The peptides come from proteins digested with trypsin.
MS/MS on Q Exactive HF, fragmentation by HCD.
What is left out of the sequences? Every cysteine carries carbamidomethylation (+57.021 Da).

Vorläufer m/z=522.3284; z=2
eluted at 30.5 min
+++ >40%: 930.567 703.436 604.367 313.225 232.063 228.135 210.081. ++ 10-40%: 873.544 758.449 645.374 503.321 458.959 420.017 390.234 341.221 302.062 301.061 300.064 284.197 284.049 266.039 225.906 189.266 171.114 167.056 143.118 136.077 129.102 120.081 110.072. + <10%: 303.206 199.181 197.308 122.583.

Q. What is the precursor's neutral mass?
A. M = (m/z − 1.00728) × 2 = 1042.642 Da.

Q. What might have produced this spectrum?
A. LGGLVTISGVK, 99%

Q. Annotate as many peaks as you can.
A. 303.206 y3 | 390.234 y4 | 503.321 y5 | 604.367 y6 | 703.436 y7 | 873.544 y9 | 930.567 y10 | 171.114 b2 | 228.135 b3 | 341.221 b4 | 129.102 y1-H2O | 143.118 a2 | 313.225 a4

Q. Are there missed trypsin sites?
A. No, none.

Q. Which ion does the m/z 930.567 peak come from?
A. m/z 930.567 is labelled y10, which refers to the last 10 residues (GGLVTISGVK), charge 1+.